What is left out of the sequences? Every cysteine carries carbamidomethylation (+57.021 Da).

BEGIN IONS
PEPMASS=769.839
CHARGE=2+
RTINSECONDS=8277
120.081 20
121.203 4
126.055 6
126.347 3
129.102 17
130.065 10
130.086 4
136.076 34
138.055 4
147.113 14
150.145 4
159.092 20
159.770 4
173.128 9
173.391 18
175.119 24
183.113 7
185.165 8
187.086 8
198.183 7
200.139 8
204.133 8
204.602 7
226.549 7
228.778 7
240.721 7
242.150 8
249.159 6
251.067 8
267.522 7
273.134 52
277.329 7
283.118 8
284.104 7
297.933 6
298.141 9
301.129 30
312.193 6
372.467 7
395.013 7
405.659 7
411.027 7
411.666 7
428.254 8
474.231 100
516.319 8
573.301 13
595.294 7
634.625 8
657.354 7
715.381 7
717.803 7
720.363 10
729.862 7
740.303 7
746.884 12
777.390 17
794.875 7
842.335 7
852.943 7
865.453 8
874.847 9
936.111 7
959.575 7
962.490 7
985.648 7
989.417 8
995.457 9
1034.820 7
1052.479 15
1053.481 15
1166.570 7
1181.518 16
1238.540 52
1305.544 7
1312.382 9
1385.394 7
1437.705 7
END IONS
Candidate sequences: {"NWGEGW[+31.9898]GFVPSDR": 0.90}
PTMs: dioxidation on W6
Explained intensity: 45%
Bonds covered: 9 of 12
Order not fixed by the main ion series: N1-W2, P10-D12
Peak labels:
m/z 120.081: imm. F
m/z 159.092: imm. W
m/z 175.119: y1
m/z 273.134: a2
m/z 283.118: b2-H2O
m/z 284.104: b2-NH3
m/z 301.129: b2
m/z 474.231: y4
m/z 573.301: y5
m/z 720.363: y6
m/z 777.390: y7
m/z 995.457: y8
m/z 1052.479: y9
m/z 1053.481: y9+i
m/z 1181.518: y10
m/z 1238.540: y11

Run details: Sample conditions: organism: human gut microbiota; material: fecal microbes (stool). Digestion enzyme: trypsin. Data were collected with HCD fragmentation on Orbitrap Fusion.